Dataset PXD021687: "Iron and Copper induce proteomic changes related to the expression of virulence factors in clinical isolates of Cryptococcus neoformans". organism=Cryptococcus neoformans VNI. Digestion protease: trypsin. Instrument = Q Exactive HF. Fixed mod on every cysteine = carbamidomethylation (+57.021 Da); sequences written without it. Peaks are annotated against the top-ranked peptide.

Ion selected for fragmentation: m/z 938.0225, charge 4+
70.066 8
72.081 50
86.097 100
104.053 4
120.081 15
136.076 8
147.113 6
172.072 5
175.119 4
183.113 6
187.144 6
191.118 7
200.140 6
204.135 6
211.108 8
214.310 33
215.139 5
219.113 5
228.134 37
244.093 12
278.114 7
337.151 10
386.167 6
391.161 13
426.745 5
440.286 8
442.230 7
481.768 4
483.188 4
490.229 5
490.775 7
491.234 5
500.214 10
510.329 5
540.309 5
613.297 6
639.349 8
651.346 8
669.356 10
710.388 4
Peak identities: y1 147.113 | b2 228.134 | b7 669.356 | b2-NH3 211.108 | b7-H2O 651.346 | a2 200.140 | int(GN) 172.072 | int(TL-CO) 187.144 | int(TL) 215.139 | int(VGND) 386.167 | int(PSGTV) 442.230 | int(PTLVV) 510.329 | immonium P 70.066 | immonium V 72.081 | immonium L/I 86.097 | immonium F 120.081
Best candidate: INPSGTVPTLVVGNDTFTDSISAVAEIIKIAPQRPK, probability 60%